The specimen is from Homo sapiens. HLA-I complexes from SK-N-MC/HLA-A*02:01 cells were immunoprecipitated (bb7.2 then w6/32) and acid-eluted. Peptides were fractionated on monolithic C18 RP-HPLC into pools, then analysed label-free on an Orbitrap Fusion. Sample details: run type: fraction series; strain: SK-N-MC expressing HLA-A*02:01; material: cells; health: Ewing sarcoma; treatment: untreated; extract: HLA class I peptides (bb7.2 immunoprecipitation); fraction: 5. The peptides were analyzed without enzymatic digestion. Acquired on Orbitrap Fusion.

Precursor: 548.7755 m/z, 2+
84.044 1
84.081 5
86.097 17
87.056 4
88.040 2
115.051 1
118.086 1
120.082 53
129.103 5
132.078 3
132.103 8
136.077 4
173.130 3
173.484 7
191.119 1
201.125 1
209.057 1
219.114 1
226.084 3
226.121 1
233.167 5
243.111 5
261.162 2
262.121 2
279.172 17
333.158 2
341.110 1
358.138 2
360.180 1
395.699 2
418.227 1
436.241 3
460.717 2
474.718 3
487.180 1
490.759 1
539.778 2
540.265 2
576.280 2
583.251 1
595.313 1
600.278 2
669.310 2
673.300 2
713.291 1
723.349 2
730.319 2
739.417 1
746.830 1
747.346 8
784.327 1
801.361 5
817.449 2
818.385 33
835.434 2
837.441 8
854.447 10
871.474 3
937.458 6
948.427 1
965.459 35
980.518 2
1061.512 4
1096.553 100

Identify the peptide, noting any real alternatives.
NQDKNFAFL
Certainty: 0.99

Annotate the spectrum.
132.10 (y1+) | 279.17 (y2+) | 739.42 (y6+) | 854.45 (y7+) | 243.11 (b2+) | 358.14 (b3+) | 600.28 (b5+) | 747.35 (b6+) | 818.39 (b7+) | 965.46 (b8+) | 261.16 (y2-H2O+) | 226.08 (b2-NH3+) | 341.11 (b3-NH3+) | 583.25 (b5-NH3+) | 730.32 (b6-NH3+) | 801.36 (b7-NH3+) | 948.43 (b8-NH3+) | 474.72 (b8-NH3++) | 87.06 (a1+) | 937.46 (a8+) | 539.78 (prec-H2O++) | 540.27 (prec-NH3++) | 1096.55 (prec+) | 191.12 (internal-FA-CO) | 219.11 (internal-FA) | 262.12 (internal-NF) | 333.16 (internal-NFA) | 84.04 (immonium Q-NH3) | 84.08 (immonium K-NH3) | 86.10 (immonium L/I) | 88.04 (immonium D) | 120.08 (immonium F)